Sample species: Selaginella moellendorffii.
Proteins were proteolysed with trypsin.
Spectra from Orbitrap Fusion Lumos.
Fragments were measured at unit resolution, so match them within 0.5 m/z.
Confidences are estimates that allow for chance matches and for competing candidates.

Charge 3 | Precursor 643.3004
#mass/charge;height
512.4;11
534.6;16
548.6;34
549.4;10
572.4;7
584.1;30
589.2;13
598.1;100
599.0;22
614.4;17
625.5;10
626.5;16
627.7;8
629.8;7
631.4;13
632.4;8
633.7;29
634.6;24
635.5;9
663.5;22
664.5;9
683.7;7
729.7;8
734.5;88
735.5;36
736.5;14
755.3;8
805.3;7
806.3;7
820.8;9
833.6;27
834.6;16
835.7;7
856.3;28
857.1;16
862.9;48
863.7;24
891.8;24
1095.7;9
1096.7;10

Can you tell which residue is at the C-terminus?
The residue is lysine (K).

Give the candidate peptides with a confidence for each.
GFDDEIRDFVADQMAAK, probability 99%

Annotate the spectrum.
ion	m/z
b10^2	598.1
y11^2	626.5
b11^2	633.7
y6	663.5
y6 M+1	664.5
y7	734.5
y7 M+1	735.5
b13^2	755.3
y14^2	805.3
b14^2	820.8
y8 or b7	833.6
b15^2	856.3
y15^2	862.9
b16^2	891.8
y10 or b9	1095.7

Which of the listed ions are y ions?
y6, y7, y11, y14 and y15.

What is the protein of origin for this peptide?
Glutathione reductase (SELMODRAFT_266942, D8R400), residues 222 to 238 (other genes whose proteins hold it: 1).

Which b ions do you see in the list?
b10, b11, b13, b14, b15 and b16.